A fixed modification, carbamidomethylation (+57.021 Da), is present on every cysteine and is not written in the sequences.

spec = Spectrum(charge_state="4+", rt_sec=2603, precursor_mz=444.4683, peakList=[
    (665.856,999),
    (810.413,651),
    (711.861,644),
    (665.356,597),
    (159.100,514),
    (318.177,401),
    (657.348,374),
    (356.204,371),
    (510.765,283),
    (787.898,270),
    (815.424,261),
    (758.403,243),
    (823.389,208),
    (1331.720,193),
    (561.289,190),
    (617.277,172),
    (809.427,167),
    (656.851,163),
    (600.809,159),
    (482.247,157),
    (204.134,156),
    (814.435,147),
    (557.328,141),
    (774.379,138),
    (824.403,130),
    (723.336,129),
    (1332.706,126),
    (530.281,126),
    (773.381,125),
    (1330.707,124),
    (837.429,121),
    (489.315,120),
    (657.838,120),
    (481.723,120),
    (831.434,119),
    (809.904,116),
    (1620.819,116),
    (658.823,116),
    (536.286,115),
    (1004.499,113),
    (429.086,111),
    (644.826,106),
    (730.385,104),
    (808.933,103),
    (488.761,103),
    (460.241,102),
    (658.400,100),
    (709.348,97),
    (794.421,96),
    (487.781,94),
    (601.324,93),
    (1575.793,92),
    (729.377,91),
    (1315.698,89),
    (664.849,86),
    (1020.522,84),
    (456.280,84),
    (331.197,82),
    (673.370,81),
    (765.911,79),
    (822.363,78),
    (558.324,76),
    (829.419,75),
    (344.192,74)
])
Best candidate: SDLEDQRAVKEEEAR
Reliability: fair, 65%
Could also be: -
Precursor neutral mass: 1773.844 Da
Peak labels: [(159.100, "z1"), (536.286, "z9^2"), (644.826, "c11^2"), (709.348, "c12^2")]

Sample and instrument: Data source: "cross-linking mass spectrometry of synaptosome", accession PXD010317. The analysed material came from Mus musculus. Sample details: run type: fraction series; strain: C57BL/6; material: hippocampus; extract: synaptosome fraction; treatment: DSSO cross-linking; fraction: SCX fraction 18. Proteolytic enzyme: trypsin. Fragmentation by ETD; spectra measured on LTQ Orbitrap Elite.